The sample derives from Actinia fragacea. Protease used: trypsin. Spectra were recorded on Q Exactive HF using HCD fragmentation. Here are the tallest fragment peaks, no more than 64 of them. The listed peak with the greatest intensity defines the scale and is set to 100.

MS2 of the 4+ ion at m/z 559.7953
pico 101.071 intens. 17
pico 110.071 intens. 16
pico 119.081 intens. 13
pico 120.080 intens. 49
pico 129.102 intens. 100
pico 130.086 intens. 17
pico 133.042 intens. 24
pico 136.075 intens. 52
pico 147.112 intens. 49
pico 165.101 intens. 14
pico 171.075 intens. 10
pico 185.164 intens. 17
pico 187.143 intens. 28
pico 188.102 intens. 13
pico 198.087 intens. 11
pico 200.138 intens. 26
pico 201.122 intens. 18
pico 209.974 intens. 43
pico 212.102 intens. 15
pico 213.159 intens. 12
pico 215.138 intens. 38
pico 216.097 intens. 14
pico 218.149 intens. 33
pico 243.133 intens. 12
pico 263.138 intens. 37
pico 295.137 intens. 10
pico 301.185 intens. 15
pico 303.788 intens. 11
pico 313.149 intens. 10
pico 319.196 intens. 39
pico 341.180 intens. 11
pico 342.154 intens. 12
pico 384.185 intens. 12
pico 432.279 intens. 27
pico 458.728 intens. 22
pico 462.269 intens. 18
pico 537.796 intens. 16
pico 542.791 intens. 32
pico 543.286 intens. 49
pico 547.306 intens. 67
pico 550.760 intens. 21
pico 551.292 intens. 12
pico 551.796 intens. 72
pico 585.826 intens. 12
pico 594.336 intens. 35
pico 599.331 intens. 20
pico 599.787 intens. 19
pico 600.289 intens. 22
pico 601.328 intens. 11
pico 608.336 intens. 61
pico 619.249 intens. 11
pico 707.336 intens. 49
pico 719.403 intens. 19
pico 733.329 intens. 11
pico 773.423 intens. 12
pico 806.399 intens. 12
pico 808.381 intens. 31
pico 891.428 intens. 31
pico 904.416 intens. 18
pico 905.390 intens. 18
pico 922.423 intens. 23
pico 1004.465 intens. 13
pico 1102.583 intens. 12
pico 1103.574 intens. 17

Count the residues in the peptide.
Residues: 20.

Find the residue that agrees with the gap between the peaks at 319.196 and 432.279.
gap=113.083; residue=leucine or isoleucine (L/I); residue mass=113.084

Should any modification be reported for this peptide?
Yes. Modification(s): carbamidomethylation on C15.

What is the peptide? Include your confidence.
KGYLKEPNTAIVNTC[Carbamidomethyl]DLTAK (99%)

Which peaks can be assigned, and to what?
ion	m/z
y1	147.112
y2	218.149
y3	319.196
y4	432.279
y5	547.306
y6	707.336
y7	808.381
y8	922.423
b4	462.269
b6	719.403
b10	1102.583
b10^2	551.796
b11^2	608.336
y1-18	129.102
y1-17	130.086
y2-18	200.138
y2-17	201.122
y3-18	301.185
y8-18	904.416
y9-17	1004.465
b10-18^2	542.791
b10-17^2	543.286
b11-18^2	599.331
int IV-28	185.164
int LT-28	187.143
int NT-28	188.102
int NT-18	198.087
int PN	212.102
int IV	213.159
int LT	215.138
int NT	216.097
int PNT-18	295.137
int PNT	313.149
int PNTA	384.185
imm C(cam)	133.042
imm Y	136.075

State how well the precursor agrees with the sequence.
By calculation the m/z is 559.7965, which means an error of -2.2 ppm.

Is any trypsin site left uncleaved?
Yes, 2: after K1 and K5.